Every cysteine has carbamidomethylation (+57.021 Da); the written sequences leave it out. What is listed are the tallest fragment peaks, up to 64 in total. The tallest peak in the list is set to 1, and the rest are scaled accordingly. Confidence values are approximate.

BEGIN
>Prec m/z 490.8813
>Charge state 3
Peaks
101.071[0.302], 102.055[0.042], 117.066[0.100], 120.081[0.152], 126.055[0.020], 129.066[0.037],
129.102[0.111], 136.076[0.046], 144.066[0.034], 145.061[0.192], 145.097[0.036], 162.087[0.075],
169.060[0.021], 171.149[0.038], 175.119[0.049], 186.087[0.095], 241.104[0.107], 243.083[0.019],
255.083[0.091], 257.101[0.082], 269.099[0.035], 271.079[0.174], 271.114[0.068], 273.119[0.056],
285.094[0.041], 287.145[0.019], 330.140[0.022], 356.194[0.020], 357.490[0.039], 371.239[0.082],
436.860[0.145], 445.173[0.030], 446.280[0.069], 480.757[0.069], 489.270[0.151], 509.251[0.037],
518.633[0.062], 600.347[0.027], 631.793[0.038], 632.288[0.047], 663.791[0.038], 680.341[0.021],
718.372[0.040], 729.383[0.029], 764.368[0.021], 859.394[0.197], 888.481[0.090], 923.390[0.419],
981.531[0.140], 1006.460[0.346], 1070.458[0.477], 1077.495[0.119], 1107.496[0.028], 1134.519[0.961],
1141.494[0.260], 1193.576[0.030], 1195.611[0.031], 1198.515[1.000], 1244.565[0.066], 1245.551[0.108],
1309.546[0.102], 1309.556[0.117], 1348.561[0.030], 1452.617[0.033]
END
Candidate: SGQGAFGNM[+15.9949]CRGGR
Estimated confidence: very likely, 90%
PTMs: oxidation on M9 | Calculated mass: 1469.6252 Da | Intensity explained: 64% | Backbone bonds with an ion: 6 of 13 | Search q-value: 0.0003 | Measured neutral mass: 1469.622 Da | Order not shown by the fragments: S1-G2, G7-G13
Peaks accounted for: 101.071: immonium Q, 117.066: a2, 120.081: immonium F, 145.061: b2, 175.119: y1, 273.119: b3, 330.140: b4, 631.793: y12-CH4SO 2+, 663.791: y12 2+, 859.394: y8-CH4SO, 923.390: y8, 1006.460: y9-CH4SO, 1070.458: y9, 1077.495: y10-CH4SO, 1134.519: y11-CH4SO, 1141.494: y10, 1198.515: y11, 1309.556: y12-NH3

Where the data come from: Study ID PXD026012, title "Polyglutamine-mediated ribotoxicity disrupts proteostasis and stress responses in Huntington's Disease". The study covers Homo sapiens and Mus musculus. The study asks how polyglutamine-expanded huntingtin disrupts translation, leading to ribosome pausing, collisions and eIF5A depletion in Huntington's disease models. Proteomics was done on isolated polysomes, including RNase-digested polysomes, and on detergent-resistant aggregate fractions from HD mouse brain and cultured cells. Sample details: method: HCD, Orbitrap MS/MS peak list (MaxQuant). Protease for the digest: trypsin. Where isotope peaks gave a fragment's charge, it was converted to its singly charged m/z.